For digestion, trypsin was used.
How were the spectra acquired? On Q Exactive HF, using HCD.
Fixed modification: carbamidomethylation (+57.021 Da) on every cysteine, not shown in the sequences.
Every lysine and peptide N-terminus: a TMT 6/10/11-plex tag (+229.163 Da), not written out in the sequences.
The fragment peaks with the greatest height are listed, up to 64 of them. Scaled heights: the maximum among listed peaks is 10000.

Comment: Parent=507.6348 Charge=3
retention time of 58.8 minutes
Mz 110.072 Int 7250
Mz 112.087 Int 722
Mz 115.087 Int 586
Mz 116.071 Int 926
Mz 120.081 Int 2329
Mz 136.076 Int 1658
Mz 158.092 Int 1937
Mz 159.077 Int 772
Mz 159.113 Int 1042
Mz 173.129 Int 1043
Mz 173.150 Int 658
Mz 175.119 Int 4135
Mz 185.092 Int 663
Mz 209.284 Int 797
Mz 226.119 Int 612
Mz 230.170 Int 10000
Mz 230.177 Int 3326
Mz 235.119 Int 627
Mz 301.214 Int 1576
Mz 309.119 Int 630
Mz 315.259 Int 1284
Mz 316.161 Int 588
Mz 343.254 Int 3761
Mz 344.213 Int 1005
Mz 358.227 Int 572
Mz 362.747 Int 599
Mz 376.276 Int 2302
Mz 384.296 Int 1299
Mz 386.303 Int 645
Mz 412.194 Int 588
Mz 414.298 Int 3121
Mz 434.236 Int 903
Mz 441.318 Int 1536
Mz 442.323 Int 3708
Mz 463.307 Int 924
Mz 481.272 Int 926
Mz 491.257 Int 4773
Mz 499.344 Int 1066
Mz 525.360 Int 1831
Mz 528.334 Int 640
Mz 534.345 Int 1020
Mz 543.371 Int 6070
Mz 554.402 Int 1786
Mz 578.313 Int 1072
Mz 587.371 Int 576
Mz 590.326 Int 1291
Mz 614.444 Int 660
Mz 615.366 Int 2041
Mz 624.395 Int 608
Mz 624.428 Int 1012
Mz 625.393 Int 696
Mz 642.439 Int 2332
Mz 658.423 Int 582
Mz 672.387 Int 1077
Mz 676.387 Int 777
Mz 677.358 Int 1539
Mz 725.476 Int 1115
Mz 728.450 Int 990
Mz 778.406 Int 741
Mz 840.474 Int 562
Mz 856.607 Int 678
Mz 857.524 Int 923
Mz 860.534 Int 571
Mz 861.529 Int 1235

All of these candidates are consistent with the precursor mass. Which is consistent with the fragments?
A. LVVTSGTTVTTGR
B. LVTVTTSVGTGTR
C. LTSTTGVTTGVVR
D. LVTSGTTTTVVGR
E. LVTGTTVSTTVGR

B = LVTVTTSVGTGTR. b and y ions matched: 5 for A, 10 for B, 2 for C, 4 for D and 4 for E.

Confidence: 0.99
Marked peaks:
ion	m/z
y(1)	175.119
y(4)	434.236
y(5)	491.257
y(6)	590.326
y(7)	677.358
y(8)	778.406
b(1)	343.254
b(2)	442.323
b(3)	543.371
b(4)	642.439
y(1)-NH3	158.092
y(3)-NH3	316.161
b(3)-H2O	525.360
b(4)-H2O	624.428
b(5)-H2O	725.476
a(1)	315.259
a(4)	614.444
Imm-R-NH3	112.087
intact tag	230.170